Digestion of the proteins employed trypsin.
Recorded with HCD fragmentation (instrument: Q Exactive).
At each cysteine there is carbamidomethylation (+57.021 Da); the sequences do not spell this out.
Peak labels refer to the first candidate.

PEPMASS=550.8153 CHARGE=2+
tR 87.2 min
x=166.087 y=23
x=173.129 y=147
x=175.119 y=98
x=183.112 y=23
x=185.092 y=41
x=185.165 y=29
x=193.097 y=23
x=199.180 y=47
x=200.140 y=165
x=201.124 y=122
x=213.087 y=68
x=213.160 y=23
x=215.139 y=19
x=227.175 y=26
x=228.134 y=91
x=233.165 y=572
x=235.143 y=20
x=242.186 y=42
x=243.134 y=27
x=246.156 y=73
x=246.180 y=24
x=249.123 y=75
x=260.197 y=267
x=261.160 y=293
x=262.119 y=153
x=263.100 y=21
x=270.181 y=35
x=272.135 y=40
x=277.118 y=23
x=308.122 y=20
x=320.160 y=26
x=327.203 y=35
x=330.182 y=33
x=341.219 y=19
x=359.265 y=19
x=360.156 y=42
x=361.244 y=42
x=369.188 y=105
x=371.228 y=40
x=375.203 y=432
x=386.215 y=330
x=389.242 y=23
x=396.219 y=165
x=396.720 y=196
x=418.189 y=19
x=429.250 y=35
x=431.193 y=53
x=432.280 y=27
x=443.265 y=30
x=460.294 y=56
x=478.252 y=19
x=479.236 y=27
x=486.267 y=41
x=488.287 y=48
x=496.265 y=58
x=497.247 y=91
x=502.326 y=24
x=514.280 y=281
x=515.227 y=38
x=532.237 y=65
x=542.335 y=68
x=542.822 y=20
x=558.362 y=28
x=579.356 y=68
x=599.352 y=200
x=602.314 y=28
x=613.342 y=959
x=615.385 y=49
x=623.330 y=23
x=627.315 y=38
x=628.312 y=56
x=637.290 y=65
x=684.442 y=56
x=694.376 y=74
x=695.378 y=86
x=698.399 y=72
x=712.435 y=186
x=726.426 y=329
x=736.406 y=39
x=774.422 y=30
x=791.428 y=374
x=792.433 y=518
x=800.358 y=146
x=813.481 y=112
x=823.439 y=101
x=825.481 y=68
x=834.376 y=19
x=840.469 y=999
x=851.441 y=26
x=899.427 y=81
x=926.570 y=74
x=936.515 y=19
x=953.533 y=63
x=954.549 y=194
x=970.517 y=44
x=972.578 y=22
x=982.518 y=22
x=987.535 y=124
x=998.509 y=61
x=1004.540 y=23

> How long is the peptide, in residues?
Its length is 9 residues.

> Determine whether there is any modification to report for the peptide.
Nope.

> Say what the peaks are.
ion	m/z
y1	175.119
y3	386.215
y5	613.342
y6	726.426
y7	840.469
y8	987.535
b2	261.160
b3	375.203
b4	488.287
y2-NH3	272.135
y3-NH3	369.188
y4-H2O	496.265
y4-NH3	497.247
y7-NH3	823.439
y8-NH3	970.517
a2	233.165
a4	460.294
int(IV-CO)	185.165
int(NI-CO)	200.140
int(IV)	213.160
int(NI)	228.134
int(FN)	262.119
int(NIV)	327.203
int(IVQ)	341.219

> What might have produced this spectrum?
LFNIVQPNR - 99%
Likely interfering peptide: SGYPDFATIK (2+, m/z 549.78): y2 260.197, b3 308.122, y3 361.244, y4 432.280, y6 694.376, y7 791.428